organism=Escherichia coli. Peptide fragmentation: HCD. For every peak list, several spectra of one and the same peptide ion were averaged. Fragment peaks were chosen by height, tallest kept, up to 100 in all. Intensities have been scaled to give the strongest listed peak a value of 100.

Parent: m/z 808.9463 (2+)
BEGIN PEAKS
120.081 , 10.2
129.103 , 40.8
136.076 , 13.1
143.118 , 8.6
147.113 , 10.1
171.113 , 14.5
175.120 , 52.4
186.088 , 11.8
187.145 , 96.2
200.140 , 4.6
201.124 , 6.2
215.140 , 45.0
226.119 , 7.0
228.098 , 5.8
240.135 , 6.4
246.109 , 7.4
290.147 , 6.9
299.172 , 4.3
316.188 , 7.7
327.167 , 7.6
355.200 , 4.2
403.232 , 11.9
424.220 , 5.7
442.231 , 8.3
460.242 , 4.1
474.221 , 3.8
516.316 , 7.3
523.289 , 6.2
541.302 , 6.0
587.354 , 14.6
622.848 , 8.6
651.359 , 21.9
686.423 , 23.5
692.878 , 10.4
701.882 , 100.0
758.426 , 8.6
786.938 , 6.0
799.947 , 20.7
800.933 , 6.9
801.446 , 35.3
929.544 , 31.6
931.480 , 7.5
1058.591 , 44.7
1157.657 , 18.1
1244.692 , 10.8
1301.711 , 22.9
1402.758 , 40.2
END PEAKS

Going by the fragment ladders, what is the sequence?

Precursor record: m/z 808.9463 | charge 2+ | neutral mass 1615.878 Da.

The y ladder begins at 19.018 (water plus a proton) and is read from the C-terminus:
y1 175.120: +156.102 = R
y2 290.147: +115.027 = D
y3 403.232: +113.085 = L/I
y4 516.316: +113.084 = L/I
y5 587.354: +71.038 = A
y6 686.423: +99.069 = V
y7 801.446: +115.023 = D
y8 929.544: +128.098 = K
y9 1058.591: +129.047 = E
y10 1157.657: +99.066 = V
y11 1244.692: +87.035 = S
y12 1301.711: +57.019 = G
y13 1402.758: +101.047 = T
Final y -> MH+: 214.13 = a gap that fits L/I + T (order open)

The b series is read from the N-terminus and starts from a proton (1.007):
b2 215.140: +214.133 = a gap that fits L/I + T (order open)
b3 316.188: +101.048 = T
b5 460.242: +144.054 = a gap that fits G + S (order open)
b ion 931.480: +471.238 = a gap, left open

So far the sequence reads <214.133>TGSVEKDVALLDR, with masses in place of the unread parts. Each L may be isoleucine.

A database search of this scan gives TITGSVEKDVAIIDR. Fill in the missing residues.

TI weighs 214.132, for the gap of 214.133.
Calculated mass 1615.878 Da; observed 1615.878 Da.

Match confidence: 0.99
Explained peaks: 175.120 y(1), 290.147 y(2), 403.232 y(3), 516.316 y(4), 587.354 y(5), 686.423 y(6), 801.446 y(7), 929.544 y(8), 1058.591 y(9), 1157.657 y(10), 1244.692 y(11), 622.848 y(11)++, 1301.711 y(12), 651.359 y(12)++, 1402.758 y(13), 701.882 y(13)++, 758.426 y(14)++, 215.140 b(2), 316.188 b(3), 460.242 b(5), 931.480 b(9), 692.878 y(13)-H2O++, 355.200 b(4)-H2O, 442.231 b(5)-H2O, 541.302 b(6)-H2O, 187.145 a(2), 799.947 precursor-H2O++, 143.118 internal-VA-CO, 171.113 internal-VA, 228.098 internal-TGS-H2O, 246.109 internal-TGS